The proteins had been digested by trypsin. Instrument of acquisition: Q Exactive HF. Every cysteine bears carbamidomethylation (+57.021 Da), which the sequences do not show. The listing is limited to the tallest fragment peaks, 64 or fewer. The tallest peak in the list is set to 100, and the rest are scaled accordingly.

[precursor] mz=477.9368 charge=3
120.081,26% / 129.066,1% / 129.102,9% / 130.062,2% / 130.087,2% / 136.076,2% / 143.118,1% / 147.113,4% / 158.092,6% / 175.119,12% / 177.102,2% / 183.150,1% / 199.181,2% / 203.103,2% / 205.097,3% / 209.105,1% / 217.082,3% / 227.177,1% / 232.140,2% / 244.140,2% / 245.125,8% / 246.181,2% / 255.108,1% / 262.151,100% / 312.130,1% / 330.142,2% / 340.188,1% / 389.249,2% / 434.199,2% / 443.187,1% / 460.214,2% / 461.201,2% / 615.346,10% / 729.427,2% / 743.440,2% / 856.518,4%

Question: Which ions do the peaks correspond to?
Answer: 175.12 y1, 389.25 y3, 615.35 y5, 743.44 y6, 856.52 y7, 205.10 b2, 158.09 y1-NH3, 177.10 a2, 330.14 internal GANS, 340.19 internal PEL, 120.08 F immonium

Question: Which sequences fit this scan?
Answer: FGANSVLKPELTR - 0.99

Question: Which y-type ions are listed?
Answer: y1, y3, y5, y6 and y7.